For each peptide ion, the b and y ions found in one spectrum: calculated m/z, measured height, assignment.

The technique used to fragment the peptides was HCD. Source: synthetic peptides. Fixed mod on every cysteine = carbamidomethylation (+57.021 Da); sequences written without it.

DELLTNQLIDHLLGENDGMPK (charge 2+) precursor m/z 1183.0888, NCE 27
244.166 100 [y2]
245.077 5 [b2]
358.161 18 [b3]
432.228 65 [y4]
471.245 8 [b4]
547.254 5 [y5]
661.297 17 [y6]
814.394 8 [b7]
847.361 52 [y8]
897.446 18 [y16 2+]
927.478 17 [b8]
947.970 31 [y17 2+]
960.445 35 [y9]
1004.512 31 [y18 2+]
1040.562 6 [b9]
1061.054 18 [y19 2+]
1073.530 17 [y10]
1125.575 25 [y20 2+]
1155.589 8 [b10]
1210.589 29 [y11]
1292.648 8 [b11]
1325.615 28 [y12]
1405.732 12 [b12]
1438.699 15 [y13]
1518.816 14 [b13]

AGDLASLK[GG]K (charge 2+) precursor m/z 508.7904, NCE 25
129.066 6 [b2]
147.113 10 [y1]
244.093 52 [b3]
357.177 20 [b4]
387.248 4 [y6 2+]
389.251 14 [y2]
428.214 21 [b5]
444.761 10 [y7 2+]
473.272 10 [y8 2+]
502.335 14 [y3]
515.246 3 [b6]
589.367 82 [y4]
660.404 100 [y5]
773.488 17 [y6]
870.468 7 [b8]
888.515 8 [y7]
945.536 5 [y8]

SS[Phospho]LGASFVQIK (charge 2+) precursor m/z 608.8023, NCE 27
147.113 11 [y1]
255.038 6 [b2]
260.197 10 [y2]
368.122 1 [b3]
388.255 12 [y3]
425.143 1 [b4]
481.787 2 [y9 2+]
487.324 12 [y4]
634.392 20 [y5]
721.424 56 [y6]
792.461 22 [y7]
849.483 100 [y8]
962.567 8 [y9]

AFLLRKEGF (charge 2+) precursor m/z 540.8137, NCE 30
166.086 19 [y1]
219.113 80 [b2]
223.108 18 [y2]
332.197 23 [b3]
352.150 2 [y3]
375.219 9 [y6 2+]
429.763 36 [b7 2+]
431.761 88 [y7 2+]
458.274 25 [b8 2+]
480.245 10 [y4]
505.295 76 [y8 2+]
601.382 10 [b5]
636.346 28 [y5]
729.477 19 [b6]
749.430 70 [y6]
858.520 12 [b7]
862.515 100 [y7]
915.541 3 [b8]
1009.583 6 [y8]

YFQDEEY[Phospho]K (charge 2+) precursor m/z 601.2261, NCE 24
147.113 7 [y1]
311.139 82 [b2]
390.142 22 [y2]
439.198 19 [b3]
446.160 40 [y6 2+]
519.185 17 [y3]
519.694 49 [y7 2+]
554.225 11 [b4]
648.228 20 [y4]
683.267 3 [b5]
763.255 100 [y5]
812.310 4 [b6]
891.313 73 [y6]
1038.382 44 [y7]

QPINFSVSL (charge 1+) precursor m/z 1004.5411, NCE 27
219.134 20 [y2]
226.119 20 [b2]
339.203 100 [b3]
405.234 7 [y4]
453.246 53 [b4]
552.303 13 [y5]
600.314 87 [b5]
666.346 20 [y6]
687.346 67 [b6]
786.414 93 [b7]
873.446 60 [b8]
876.483 27 [y8]

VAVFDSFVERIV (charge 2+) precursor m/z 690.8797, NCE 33
171.113 100 [b2]
231.170 3 [y2]
270.181 43 [b3]
387.271 15 [y3]
417.250 3 [b4]
516.314 21 [y4]
532.277 4 [b5]
556.293 1 [y9 2+]
575.798 2 [b10 2+]
615.382 29 [y5]
619.309 4 [b6]
762.451 23 [y6]
766.377 1 [b7]
849.483 57 [y7]
865.445 1 [b8]
964.510 66 [y8]
994.488 3 [b9]
1111.578 86 [y9]
1150.589 3 [b10]
1210.647 23 [y10]
1281.684 8 [y11]

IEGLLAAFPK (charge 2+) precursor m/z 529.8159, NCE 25
243.134 62 [b2]
244.166 12 [y2]
300.155 17 [b3]
391.234 6 [y3]
413.239 11 [b4]
462.271 6 [y4]
473.274 1 [y9 2+]
526.324 3 [b5]
533.308 20 [y5]
597.361 1 [b6]
646.392 31 [y6]
668.398 2 [b7]
759.476 4 [y7]
815.466 1 [b8]
816.498 100 [y8]
945.540 26 [y9]

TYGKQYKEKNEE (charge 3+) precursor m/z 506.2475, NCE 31
148.060 6 [y1]
265.118 9 [b2]
391.146 2 [y3]
519.241 4 [y4]
534.254 3 [y8 2+]
578.293 1 [b5]
598.301 6 [y9 2+]
620.820 3 [b10 2+]
626.812 100 [y10 2+]
648.284 7 [y5]
685.341 3 [b11 2+]
708.344 25 [y11 2+]
776.378 5 [y6]
939.442 4 [y7]
1067.500 3 [y8]

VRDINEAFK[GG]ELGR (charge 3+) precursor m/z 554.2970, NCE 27
175.119 9 [y1]
232.140 39 [y2]
256.177 2 [b2]
299.669 7 [b5 2+]
345.224 35 [y3]
358.706 35 [y5 2+]
364.190 30 [b6 2+]
371.204 4 [b3]
399.709 15 [b7 2+]
432.240 67 [y6 2+]
467.759 22 [y7 2+]
473.243 1 [b8 2+]
474.267 100 [y4]
484.288 10 [b4]
532.280 1 [y8 2+]
594.312 14 [b9 2+]
598.331 33 [b5]
645.844 2 [y10 2+]
658.833 11 [b10 2+]
715.375 8 [b11 2+]
716.405 87 [y5]
727.373 91 [b6]
743.886 3 [b12 2+]
798.410 95 [b7]
863.473 84 [y6]
934.510 17 [y7]
945.479 50 [b8]

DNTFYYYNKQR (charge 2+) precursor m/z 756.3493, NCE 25
175.119 18 [y1]
230.077 46 [b2]
303.178 22 [y2]
331.125 73 [b3]
431.272 12 [y3]
436.225 5 [y6 2+]
478.193 31 [b4]
517.756 24 [y7 2+]
545.315 31 [y4]
591.291 53 [y8 2+]
641.257 17 [b5]
641.814 66 [y9 2+]
698.836 64 [y10 2+]
708.379 66 [y5]
804.320 6 [b6]
871.442 97 [y6]
967.383 2 [b7]
1034.505 100 [y7]
1181.574 34 [y8]
1282.621 9 [y9]
1337.580 3 [b10]